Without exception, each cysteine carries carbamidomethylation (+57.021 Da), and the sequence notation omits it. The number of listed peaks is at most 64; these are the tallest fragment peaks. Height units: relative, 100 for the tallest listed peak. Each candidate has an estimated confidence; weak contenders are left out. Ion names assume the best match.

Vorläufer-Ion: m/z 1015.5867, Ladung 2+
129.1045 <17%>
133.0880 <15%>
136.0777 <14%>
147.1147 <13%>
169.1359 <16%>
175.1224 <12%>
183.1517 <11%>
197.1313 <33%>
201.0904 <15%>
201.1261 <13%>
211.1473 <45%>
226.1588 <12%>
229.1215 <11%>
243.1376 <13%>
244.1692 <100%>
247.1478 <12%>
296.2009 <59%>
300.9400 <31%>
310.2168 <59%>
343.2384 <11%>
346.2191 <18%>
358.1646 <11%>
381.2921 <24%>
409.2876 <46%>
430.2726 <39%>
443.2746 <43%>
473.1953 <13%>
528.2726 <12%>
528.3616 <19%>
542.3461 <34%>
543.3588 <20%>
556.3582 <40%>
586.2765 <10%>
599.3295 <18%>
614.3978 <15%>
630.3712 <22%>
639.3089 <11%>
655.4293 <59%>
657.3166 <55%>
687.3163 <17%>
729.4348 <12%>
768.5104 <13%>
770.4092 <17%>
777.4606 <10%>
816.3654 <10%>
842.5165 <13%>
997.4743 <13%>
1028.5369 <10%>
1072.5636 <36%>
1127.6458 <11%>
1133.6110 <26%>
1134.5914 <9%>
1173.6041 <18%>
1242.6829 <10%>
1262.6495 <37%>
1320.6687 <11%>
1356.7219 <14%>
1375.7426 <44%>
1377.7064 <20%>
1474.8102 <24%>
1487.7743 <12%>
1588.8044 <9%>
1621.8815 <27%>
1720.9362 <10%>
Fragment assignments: 147.11 [y1 +K], 244.17 [y2 +P], 343.24 [y3 +V], 430.27 [y4 +S], 543.36 [y5 +I], 614.40 [y6 +A], 777.46 [y7 +Y], 1133.61 [y10 +NNQ], 1262.65 [y11 +E], 1375.74 [y12 +I], 1474.81 [y13 +V], 1621.88 [y14 +F], 1720.94 [y15 +V], 211.15 [b2 +LP], 310.22 [b3 +V], 409.29 [b4 +V], 556.36 [b5 +F], 655.43 [b6 +V], 768.51 [b7 +I], 129.10 [y1-H2O], 226.16 [y2-H2O], 183.15 [a2], 381.29 [a4], 528.36 [a5], 169.14 [internal PV-CO], 197.13 [internal PV], 201.13 [internal IS], 243.14 [internal IE], 247.15 [internal VF], 296.20 [internal PVV], 346.22 [internal VVF], 443.27 [internal PVVF], 136.08 [imm Y]
Proposed sequence: LPVVFVIENNQYAISVPK, probability 99%
Theoretical neutral mass: 2029.1248 Da | Bonds covered: 14 of 17 | Measured neutral mass: 2029.159 Da | Stretches of unproven order: L1-P2, N9-Q11

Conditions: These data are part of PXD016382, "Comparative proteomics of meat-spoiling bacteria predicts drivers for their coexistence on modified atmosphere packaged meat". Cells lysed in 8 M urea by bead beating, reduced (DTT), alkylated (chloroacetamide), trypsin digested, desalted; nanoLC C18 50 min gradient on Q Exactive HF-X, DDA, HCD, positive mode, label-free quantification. Sample conditions: material: bacterial cells; medium: meat simulation medium; time: exponential growth phase. Proteins were subjected to digestion with trypsin. Instrument and fragmentation method: Q Exactive HF-X, HCD.